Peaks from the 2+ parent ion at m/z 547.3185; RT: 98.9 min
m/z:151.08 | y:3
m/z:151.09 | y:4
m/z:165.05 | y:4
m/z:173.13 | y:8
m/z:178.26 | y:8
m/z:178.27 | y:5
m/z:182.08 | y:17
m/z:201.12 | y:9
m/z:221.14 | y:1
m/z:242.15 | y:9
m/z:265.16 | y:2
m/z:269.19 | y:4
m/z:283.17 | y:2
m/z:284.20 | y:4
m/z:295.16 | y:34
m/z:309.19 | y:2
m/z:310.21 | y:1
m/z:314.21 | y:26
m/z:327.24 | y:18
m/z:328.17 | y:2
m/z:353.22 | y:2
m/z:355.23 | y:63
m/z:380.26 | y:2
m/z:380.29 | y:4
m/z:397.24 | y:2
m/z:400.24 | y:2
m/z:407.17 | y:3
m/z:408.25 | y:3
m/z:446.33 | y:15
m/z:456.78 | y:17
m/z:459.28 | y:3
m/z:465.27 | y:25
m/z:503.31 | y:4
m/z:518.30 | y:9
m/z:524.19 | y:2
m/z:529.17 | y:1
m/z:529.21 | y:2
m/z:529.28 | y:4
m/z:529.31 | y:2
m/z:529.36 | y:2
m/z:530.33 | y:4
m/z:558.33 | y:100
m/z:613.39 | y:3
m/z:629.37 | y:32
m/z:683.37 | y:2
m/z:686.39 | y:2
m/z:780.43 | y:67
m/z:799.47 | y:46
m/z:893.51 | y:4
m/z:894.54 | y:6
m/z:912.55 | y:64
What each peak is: 173.13 is a2, 182.08 is y1, 201.12 is b2, 242.15 is int AGL, 284.20 is int GLL, 295.16 is y2, 310.21 is int VLP, 314.21 is b3, 355.23 is int AGLL, 408.25 is y3, 465.27 is y4, 530.33 is a5, 558.33 is b5, 629.37 is b6, 683.37 is y6, 686.39 is b7, 780.43 is y7, 799.47 is b8, 893.51 is y8, 894.54 is b9-H2O, 912.55 is b9
Top candidate: TVLPFAGLLY
Estimated confidence: very strong
Alternatives: none found
Modifications: none
Calculated mass: 1092.6219 Da
Explained intensity: 80%
Bond coverage: 8 of 9
Protein: Endoplasmic reticulum transmembrane helix translocase (ATP13A1, Q9HD20)
Organism: Homo sapiens

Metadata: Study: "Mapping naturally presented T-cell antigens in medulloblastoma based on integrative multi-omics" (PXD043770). The biological source of the sample is Homo sapiens. Conditions of this sample: material: brain tumor tissue; clinical group: medulloblastoma; extract: HLA class I immunoprecipitation (W6/32). No protease digestion was performed before the peptides were measured. The fragmentation method was CID, and the measurements were made on Orbitrap Fusion Lumos.